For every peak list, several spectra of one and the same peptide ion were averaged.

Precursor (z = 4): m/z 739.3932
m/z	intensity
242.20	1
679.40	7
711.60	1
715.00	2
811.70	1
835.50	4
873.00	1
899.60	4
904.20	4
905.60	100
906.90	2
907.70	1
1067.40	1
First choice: LKPIAAEVYEHTEGSTTSYYAVAVVKK - 60%
Peak labels: 242.20 b(2), 835.50 y(23)+++, 905.60 b(17)-H2O++ or y(25)+++

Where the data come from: The sample was taken from Gallus gallus. Fragmentation was carried out by CID. MS2 resolution: low (0.5 m/z tolerance).